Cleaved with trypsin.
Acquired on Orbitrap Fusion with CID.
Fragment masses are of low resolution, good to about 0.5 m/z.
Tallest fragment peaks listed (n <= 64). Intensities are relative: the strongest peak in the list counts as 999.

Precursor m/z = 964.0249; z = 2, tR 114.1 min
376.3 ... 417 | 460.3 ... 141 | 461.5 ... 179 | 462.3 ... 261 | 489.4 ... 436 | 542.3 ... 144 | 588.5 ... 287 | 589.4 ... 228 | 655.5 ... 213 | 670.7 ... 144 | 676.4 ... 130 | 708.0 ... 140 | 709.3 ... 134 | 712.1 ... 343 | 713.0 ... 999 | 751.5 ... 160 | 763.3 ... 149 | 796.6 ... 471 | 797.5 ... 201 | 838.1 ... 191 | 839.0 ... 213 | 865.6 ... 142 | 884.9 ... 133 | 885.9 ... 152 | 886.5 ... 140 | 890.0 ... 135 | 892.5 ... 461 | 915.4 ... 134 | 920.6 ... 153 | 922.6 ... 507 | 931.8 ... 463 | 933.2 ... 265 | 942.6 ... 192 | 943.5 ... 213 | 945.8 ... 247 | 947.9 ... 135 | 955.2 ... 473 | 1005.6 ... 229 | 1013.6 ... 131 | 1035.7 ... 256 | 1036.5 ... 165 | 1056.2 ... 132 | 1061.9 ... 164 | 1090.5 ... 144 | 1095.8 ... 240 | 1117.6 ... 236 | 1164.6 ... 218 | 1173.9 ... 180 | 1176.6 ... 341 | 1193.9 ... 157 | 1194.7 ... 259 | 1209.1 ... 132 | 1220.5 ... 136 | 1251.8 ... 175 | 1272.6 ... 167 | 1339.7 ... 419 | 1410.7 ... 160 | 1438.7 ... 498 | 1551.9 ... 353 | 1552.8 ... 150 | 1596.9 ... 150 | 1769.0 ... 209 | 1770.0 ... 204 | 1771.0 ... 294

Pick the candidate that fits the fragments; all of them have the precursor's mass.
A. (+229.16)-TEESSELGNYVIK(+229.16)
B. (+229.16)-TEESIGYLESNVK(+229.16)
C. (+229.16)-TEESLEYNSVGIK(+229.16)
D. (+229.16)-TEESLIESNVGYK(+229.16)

Candidate A. Matched b and y ions: 21 for A, 7 for B, 9 for C and 7 for D.

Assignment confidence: near certain
Fragment ions:
- y1, 376.3
- b2, 460.3
- y2, 489.4
- y3, 588.5
- b3, 589.4
- b4, 676.4
- y4, 751.5
- b5, 763.3
- y5, 865.6
- b6, 892.5
- y6, 922.6
- prec-H2O 2+, 955.2
- b7, 1005.6
- y7, 1035.7
- y7 M+1, 1036.5
- y8, 1164.6
- b9, 1176.6
- y9, 1251.8
- b10, 1339.7
- b11, 1438.7
- b12, 1551.9
- b12 M+1, 1552.8
- y12, 1596.9